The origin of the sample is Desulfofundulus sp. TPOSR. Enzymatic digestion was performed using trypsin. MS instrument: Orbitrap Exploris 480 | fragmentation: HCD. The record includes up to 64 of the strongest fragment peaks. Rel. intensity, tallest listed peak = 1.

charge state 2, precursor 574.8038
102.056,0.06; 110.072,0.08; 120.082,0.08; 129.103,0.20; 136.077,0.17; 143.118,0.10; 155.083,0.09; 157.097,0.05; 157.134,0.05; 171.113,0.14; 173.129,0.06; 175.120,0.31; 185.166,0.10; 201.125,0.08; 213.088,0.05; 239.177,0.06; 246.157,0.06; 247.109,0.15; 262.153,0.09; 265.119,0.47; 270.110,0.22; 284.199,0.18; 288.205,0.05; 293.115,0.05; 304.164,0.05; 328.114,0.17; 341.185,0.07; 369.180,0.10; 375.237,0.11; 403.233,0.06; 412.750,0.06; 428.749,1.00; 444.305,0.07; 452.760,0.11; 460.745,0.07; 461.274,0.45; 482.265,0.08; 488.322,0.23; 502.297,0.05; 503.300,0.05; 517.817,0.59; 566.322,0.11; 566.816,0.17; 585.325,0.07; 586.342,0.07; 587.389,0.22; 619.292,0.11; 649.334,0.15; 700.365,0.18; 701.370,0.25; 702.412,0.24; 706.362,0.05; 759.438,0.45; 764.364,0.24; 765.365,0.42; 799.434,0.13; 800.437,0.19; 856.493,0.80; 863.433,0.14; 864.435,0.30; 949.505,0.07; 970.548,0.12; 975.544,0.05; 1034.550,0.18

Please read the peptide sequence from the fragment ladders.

Precursor (2+) at m/z 574.8038: neutral mass 1147.593 Da.

y ions, from the C-terminus, starting at water plus a proton (19.018):
y1 175.120: +156.102 = R
y2 262.153: +87.033 = S
y3 375.237: +113.084 = L/I
y4 488.322: +113.085 = L/I
y5 587.389: +99.067 = V
y6 702.412: +115.023 = D
y7 759.438: +57.026 = G
y8 856.493: +97.055 = P
Subtracting the last y ion from MH+: 292.11 = tentatively E + Y, order unknown

The steps fix <gap 292.11>PGDVLLSR, where a mass stands for residues that they leave open. L = Leu or Ile.

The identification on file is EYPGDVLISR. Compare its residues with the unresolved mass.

The gap of 292.11 is EY, calculated 292.106.
Calculated mass 1147.587 Da; observed 1147.593 Da.

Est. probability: 0.99
Peak assignments: y1 175.120 | y2 262.153 | y3 375.237 | y4 488.322 | y5 587.389 | y6 702.412 | y7 759.438 | y8 856.493 | y8++ 428.749 | b2 293.115 | a1 102.056 | a2 265.119 | PGD internal 270.110 | PGDV internal 369.180 | PGDVL internal 482.265 | immonium Y 136.077